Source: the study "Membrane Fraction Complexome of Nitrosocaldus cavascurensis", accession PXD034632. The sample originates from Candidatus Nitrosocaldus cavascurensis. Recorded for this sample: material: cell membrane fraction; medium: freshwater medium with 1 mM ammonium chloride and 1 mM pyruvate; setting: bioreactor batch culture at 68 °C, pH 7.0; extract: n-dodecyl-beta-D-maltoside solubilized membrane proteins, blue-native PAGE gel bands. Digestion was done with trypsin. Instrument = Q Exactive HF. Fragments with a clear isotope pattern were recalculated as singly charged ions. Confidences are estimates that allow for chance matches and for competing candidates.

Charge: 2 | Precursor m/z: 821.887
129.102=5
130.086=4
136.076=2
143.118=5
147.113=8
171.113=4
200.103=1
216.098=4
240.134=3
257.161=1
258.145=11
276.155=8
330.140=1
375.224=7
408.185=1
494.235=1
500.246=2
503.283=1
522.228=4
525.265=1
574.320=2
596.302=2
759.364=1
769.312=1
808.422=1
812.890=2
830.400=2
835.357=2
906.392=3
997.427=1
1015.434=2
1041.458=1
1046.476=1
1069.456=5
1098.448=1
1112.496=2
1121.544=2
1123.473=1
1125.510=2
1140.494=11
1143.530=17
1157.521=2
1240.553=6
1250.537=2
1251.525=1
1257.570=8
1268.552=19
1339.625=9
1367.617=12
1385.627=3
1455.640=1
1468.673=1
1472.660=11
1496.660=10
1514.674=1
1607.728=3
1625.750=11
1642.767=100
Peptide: GLSQNPSEAYAQVEK plus a sodium ion in place of a proton (+21.982 Da), site not determined (fairly high, 90%)
Protein: A-type ATP synthase subunit I (NCAV_0070, A0A2K5ANQ4)
Protein positions: 220-234
Species: Candidatus Nitrosocaldus
Annotation: {"129.102": "y1-H2O", "130.086": "y1-NH3", "136.076": "immonium Y", "143.118": "a2", "147.113": "y1", "171.113": "b2", "200.103": "int(AQ)", "216.098": "int(SQ)", "240.134": "b3-H2O", "258.145": "b3", "276.155": "y2", "330.140": "int(SQN)", "375.224": "y3", "500.246": "b5", "503.283": "y4", "574.320": "y5", "808.422": "y7", "812.890": "p-H2O 2+", "835.357": "b8", "906.392": "b9", "1041.458": "a10", "1046.476": "y9", "1069.456": "b10", "1112.496": "a11", "1123.473": "b11-NH3", "1125.510": "y10-H2O", "1140.494": "b11", "1143.530": "y10", "1240.553": "y11-NH3", "1250.537": "b12-H2O", "1251.525": "b12-NH3", "1257.570": "y11", "1268.552": "b12", "1339.625": "a13", "1367.617": "b13", "1385.627": "y12", "1455.640": "y13-NH3", "1468.673": "a14", "1472.660": "y13", "1496.660": "b14", "1642.767": "p"}